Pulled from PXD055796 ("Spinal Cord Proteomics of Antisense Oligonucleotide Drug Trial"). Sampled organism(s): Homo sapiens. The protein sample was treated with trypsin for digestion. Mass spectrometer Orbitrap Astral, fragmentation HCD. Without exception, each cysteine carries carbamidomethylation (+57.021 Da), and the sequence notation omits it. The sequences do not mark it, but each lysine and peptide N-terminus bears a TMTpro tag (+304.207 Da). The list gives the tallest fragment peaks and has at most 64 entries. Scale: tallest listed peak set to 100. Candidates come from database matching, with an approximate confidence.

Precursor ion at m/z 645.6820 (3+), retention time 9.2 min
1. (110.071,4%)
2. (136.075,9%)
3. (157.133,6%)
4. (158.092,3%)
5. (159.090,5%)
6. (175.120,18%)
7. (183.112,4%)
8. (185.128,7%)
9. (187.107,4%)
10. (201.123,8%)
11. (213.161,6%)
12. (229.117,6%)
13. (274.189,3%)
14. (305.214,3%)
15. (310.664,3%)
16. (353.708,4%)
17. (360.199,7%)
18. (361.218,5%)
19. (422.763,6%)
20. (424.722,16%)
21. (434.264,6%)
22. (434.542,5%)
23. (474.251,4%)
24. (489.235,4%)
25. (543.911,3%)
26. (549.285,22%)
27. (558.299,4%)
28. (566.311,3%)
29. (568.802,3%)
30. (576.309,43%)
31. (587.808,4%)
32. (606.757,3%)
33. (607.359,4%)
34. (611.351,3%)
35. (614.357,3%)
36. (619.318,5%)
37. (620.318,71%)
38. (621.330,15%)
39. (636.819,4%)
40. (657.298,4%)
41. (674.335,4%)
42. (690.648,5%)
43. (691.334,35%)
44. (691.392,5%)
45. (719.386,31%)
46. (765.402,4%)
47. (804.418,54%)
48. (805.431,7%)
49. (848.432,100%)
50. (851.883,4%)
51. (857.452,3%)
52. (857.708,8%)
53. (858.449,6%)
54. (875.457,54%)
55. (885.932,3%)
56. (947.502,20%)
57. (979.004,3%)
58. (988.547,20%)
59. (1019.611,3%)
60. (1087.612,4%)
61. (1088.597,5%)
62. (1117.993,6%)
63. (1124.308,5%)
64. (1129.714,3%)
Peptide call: EDAVEVLAIDNTSVR
Probability correct: 99%
Mods: only the fixed ones
Molecular formula: C76[13C]7H140N20[15N]2O30
Bond coverage: 13 of 14
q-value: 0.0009
Protein match: Methylmalonyl-CoA mutase, mitochondrial (MMUT, P22033)
Residues: 497-511
Labelled peaks:
848.432 → b5
620.318 → b3
875.457 → y8
804.418 → y7
576.309 → y5
691.334 → y6
719.386 → b4
549.285 → b2
947.502 → b6
988.547 → y9
175.120 → y1
201.123 → int. VE-CO
185.128 → int. LA
229.117 → int. VE
434.264 → b1
157.133 → int. LA-CO
213.161 → int. VL
691.392 → a4
361.218 → y3
187.107 → int. SV
1087.612 → y10
558.299 → y5-H2O
857.452 → y8-H2O
274.189 → y2
158.092 → y1-NH3
305.214 → cleaved tag